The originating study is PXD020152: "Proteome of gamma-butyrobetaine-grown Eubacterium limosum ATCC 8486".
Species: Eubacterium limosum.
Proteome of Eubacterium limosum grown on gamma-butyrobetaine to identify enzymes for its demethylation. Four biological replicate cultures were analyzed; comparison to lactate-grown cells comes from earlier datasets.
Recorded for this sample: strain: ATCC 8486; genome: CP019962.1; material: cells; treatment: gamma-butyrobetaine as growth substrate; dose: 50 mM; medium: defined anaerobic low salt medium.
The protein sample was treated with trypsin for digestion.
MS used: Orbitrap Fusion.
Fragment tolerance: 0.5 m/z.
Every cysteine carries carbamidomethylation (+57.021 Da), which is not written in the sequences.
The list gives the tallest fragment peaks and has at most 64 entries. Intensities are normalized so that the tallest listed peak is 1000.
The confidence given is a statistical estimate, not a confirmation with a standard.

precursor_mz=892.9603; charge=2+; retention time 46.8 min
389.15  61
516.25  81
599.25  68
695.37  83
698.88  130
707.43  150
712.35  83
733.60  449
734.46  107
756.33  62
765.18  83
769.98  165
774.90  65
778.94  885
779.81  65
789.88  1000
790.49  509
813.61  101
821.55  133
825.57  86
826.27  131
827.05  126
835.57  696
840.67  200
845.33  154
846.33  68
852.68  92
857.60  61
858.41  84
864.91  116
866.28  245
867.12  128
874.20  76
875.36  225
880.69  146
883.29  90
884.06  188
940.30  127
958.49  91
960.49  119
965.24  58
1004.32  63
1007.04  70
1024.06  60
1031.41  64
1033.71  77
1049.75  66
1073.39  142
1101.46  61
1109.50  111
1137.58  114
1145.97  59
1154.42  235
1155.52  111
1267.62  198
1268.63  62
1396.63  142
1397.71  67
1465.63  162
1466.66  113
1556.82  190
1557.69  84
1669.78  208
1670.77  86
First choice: ENVAGQILDTILECLP
Reliability: confident, 99%
Mods: only the fixed ones
Calculated monoisotopic mass: 1783.9026 Da
Mass error: +1.9 ppm
Intensity explained: 26%
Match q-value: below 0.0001
Protein's organism: Eubacterium limosum
Precursor neutral mass: 1783.906 Da
Order not shown by the fragments: E1-Q6, T10-I11
Matched peaks: 389.15 y3+; 845.33 y7+; 960.49 y8+; 1073.39 y9+; 599.25 b6+; 712.35 b7+; 825.57 b8+; 940.30 b9+; 1154.42 b11+; 1267.62 b12+; 1396.63 b13+; 1556.82 b14+; 1669.78 b15+; 695.37 b7-NH3+; 1137.58 b11-NH3+; 884.06 p-H2O++; 846.33 y7+ isotope; 1155.52 b11+ isotope; 1268.63 b12+ isotope; 1397.71 b13+ isotope; 1557.69 b14+ isotope; 1670.77 b15+ isotope